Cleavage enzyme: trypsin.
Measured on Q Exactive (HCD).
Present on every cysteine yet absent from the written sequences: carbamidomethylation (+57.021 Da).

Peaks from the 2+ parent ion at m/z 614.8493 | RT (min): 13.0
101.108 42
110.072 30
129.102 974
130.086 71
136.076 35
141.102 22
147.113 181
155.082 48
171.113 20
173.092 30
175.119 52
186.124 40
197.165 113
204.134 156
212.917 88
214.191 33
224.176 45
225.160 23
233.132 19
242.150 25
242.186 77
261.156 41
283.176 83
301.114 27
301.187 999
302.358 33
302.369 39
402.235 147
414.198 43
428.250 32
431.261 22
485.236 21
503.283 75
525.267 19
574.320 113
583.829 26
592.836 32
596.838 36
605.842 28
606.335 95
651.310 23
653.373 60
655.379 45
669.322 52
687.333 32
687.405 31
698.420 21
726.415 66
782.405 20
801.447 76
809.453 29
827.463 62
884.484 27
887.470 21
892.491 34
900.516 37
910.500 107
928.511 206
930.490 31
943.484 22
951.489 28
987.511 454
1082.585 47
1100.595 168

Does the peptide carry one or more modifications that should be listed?
No.

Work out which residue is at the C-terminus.
Lysine, written K.

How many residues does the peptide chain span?
It has 12 residues.

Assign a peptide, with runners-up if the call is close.
KIGENLATTPGK
Est. probability: 0.99
Other candidates: nothing close

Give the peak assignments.
301.19: y3, 129.10: y1-H2O, 987.51: y10, 928.51: b9, 147.11: y1, 1100.60: y11, 204.13: y2, 402.24: y4, 574.32: y6, 910.50: b9-H2O, 606.34: p-NH3++, 283.18: y3-H2O, 242.19: b2, 801.45: y8, 503.28: y5, 130.09: y1-NH3, 726.42: b7, 827.46: b8, 155.08: int. PG, 1082.59: b11, 655.38: b6, 224.18: b2-H2O, 414.20: int. IGEN, 101.11: a1, 186.12: y2-H2O, 900.52: a9, 214.19: a2, 428.25: b4, 687.41: y7, 930.49: y9, 173.09: int. AT, 809.45: b8-H2O, 605.84: p-H2O++, 301.11: int. GEN, 225.16: b2-NH3, 698.42: a7, 171.11: int. IG, 525.27: b5-NH3

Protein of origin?
Class I poly(R)-hydroxyalkanoic acid synthase (phaC, A0A4Q5N754), residues 208 to 219; the same sequence is also encoded elsewhere (other genes: 2).

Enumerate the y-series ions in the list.
y1, y2, y3, y4, y5, y6, y7, y8, y9, y10 and y11.

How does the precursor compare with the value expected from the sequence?
The calculated m/z comes out at 614.8484, for an error of +1.4 ppm.